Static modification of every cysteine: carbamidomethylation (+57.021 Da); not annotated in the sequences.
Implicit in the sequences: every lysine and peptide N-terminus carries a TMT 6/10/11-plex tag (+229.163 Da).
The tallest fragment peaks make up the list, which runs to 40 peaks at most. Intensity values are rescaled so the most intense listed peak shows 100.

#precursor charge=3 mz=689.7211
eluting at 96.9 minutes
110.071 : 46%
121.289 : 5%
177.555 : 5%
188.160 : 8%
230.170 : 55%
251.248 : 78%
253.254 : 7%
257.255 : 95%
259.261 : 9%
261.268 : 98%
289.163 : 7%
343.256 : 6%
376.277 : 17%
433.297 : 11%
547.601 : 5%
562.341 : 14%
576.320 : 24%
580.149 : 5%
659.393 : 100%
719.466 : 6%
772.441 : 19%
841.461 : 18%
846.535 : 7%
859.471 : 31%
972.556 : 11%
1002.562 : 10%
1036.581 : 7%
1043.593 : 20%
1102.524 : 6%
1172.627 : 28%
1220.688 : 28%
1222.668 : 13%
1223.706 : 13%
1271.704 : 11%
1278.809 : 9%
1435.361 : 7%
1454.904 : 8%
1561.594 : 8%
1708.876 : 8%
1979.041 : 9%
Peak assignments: 376.277 [y1 +K]; 433.297 [y2 +G]; 562.341 [y3 +E]; 659.393 [y4 +P]; 576.320 [b4]; 772.441 [b6 +PV]; 859.471 [b7 +S]; 972.556 [b8 +I]; 1043.593 [b9 +A]; 1172.627 [b10 +E]; 1271.704 [b11 +V]; 841.461 [b7-H2O]; 110.071 [immonium H]; 230.170 [cleaved tag]
Putative peptide: TSTGPVSIAEVHPEGK
Posterior probability: 99%
Chemical formula: C85[13C]8H153N21[15N]2O29
Theoretical neutral mass: 2066.1414 Da
Share of listed intensity explained: 47%

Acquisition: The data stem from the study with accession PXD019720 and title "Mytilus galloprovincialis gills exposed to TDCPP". Sample species: Mytilus galloprovincialis. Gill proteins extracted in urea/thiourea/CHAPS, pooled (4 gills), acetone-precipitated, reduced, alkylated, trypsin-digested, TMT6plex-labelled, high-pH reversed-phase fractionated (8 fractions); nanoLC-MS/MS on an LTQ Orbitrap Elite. Proteolysis was carried out with trypsin. The mass spectrometer was LTQ Orbitrap Elite.